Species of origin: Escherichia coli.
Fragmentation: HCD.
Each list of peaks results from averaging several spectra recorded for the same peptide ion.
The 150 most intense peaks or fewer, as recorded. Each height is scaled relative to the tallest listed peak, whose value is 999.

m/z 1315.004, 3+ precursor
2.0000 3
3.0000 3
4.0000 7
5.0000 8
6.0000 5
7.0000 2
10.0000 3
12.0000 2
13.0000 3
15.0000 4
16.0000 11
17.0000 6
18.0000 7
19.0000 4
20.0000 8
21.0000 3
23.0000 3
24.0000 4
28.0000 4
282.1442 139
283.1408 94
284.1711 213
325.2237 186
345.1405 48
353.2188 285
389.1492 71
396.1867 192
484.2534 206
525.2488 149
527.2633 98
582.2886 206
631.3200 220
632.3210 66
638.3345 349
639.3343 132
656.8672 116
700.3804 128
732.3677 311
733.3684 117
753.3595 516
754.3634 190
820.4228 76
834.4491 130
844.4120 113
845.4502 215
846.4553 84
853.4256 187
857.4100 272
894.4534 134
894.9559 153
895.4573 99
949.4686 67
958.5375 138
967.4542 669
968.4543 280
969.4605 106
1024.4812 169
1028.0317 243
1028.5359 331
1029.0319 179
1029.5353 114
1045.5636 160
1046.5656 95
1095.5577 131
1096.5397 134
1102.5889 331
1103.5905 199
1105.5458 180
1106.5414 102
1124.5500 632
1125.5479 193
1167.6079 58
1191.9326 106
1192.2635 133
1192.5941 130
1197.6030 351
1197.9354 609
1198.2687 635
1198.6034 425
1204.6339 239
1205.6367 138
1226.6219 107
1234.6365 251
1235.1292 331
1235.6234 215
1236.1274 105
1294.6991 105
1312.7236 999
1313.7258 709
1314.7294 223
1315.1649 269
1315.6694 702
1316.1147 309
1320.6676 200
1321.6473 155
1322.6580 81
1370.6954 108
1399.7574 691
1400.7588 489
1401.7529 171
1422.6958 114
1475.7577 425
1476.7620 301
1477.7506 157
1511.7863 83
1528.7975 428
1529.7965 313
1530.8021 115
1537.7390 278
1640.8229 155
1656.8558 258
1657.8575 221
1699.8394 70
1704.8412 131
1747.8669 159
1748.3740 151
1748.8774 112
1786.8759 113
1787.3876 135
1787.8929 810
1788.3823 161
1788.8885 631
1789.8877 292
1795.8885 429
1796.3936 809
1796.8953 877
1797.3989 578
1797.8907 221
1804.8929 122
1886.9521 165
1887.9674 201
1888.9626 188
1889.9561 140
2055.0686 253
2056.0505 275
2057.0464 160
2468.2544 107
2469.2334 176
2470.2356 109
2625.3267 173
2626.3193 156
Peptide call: GVPVPPGC[+57.0215]LIDVN[+0.9840]GVPTTNPAVMQESPLGSLLTFAEHK, probability 99%
Mods: carbamidomethylation on C8 and deamidation on N13; Chemical formula: C175H280N44O55S2; Calculated monoisotopic mass: 3941.9907 Da; Share of listed intensity explained: 64%; Organism: Escherichia coli; Residues whose order the peaks leave open: G1-V4, P5-V12, N13-V15, P16-N19, P20-A21, P27-L28, A35-E36, H37-K38
Matched peaks:
283.1408 NPA internal
284.1711 y2
325.2237 a4
345.1405 QES internal
353.2188 b4
389.1492 MQE internal
396.1867 y3-NH3
484.2534 y4
525.2488 PPGC[+57.0215]L internal
527.2633 PAVMQ internal
582.2886 PTTNPA internal
631.3200 y5
632.3210 y5 isotope
638.3345 PPGC[+57.0215]LI internal
639.3343 PPGC[+57.0215]LI internal isotope
656.8672 y12^2+
700.3804 y13^2+
732.3677 y6
733.3684 y6 isotope
820.4228 y15-NH3^2+
845.4502 y7
846.4553 y7 isotope
894.4534 y16^2+
894.9559 y16^2+ isotope
895.4573 y16^2+ 2nd isotope
958.5375 y8
1028.0317 y19^2+
1028.5359 y19^2+ isotope
1029.0319 y19^2+ 2nd isotope
1029.5353 y19^2+ 3rd isotope
1045.5636 y9
1046.5656 y9 isotope
1102.5889 y10
1103.5905 y10 isotope
1204.6339 b12
1205.6367 b12 isotope
1234.6365 y23^2+
1235.1292 y23^2+ isotope
1235.6234 y23^2+ 2nd isotope
1236.1274 y23^2+ 3rd isotope
1312.7236 y12
1313.7258 y12 isotope
1314.7294 y12 2nd isotope
1399.7574 y13
1400.7588 y13 isotope
1401.7529 y13 2nd isotope
1475.7577 b15
1476.7620 b15 isotope
1477.7506 b15 2nd isotope
1511.7863 y14-NH3
1528.7975 y14
1529.7965 y14 isotope
1530.8021 y14 2nd isotope
1656.8558 y15
1657.8575 y15 isotope
1786.8759 y34-H2O^2+
1787.3876 y34-H2O^2+ isotope
1787.8929 y16
1788.8885 y16 isotope
1789.8877 y16 2nd isotope
1795.8885 y34^2+
1796.3936 y34^2+ isotope
1796.8953 y34^2+ 2nd isotope
1797.3989 y34^2+ 3rd isotope
1886.9521 y17
1887.9674 y17 isotope
1888.9626 y17 2nd isotope
1889.9561 y17 3rd isotope
2055.0686 y19
2056.0505 y19 isotope
2057.0464 y19 2nd isotope
2468.2544 y23
2469.2334 y23 isotope
2470.2356 y23 2nd isotope